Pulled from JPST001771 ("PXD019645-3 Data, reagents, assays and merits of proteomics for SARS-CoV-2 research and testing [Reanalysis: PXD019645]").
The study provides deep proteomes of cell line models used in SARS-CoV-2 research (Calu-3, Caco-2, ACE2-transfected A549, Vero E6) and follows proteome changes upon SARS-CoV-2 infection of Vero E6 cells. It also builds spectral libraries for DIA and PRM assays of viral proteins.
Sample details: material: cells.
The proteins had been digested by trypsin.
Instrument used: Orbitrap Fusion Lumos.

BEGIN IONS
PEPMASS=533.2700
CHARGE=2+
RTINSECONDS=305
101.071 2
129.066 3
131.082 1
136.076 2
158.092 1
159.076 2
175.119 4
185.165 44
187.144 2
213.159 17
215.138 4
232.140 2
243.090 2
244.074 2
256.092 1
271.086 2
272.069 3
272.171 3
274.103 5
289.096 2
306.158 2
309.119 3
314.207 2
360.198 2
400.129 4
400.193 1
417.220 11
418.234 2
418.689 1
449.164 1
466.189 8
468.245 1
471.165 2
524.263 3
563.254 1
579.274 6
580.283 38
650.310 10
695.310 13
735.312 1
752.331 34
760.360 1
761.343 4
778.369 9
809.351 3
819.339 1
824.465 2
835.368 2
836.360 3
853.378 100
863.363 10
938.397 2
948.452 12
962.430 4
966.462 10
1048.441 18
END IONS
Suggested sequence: VLTGDYGQGR
Probability: 99%
Modified residues: none | Elemental formula: C45H72N14O16 | Calculated monoisotopic mass: 1064.5251 Da | Backbone bonds with an ion: 9 of 9 | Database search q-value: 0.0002
Fragment matches:
101.071 immonium Q
131.082 TG-CO internal
136.076 immonium Y
158.092 y1-NH3
159.076 TG internal
175.119 y1
185.165 a2
187.144 LT-CO internal
213.159 b2
215.138 LT internal
232.140 y2
256.092 TGD-H2O internal
274.103 TGD internal
314.207 b3
360.198 y3
400.193 y4-NH3
417.220 y4
468.245 b5-H2O
524.263 prec-H2O++
563.254 y5-NH3
580.283 y5
695.310 y6
752.331 y7
835.368 y8-H2O
853.378 y8
948.452 y9-H2O
966.462 y9
Probably co-isolated: QC(cam)QALC(cam)MR [z=2] - b2 289.096, y2 306.158, y3 466.189, y4 579.274, y5 650.310, y6 778.369, y7 938.397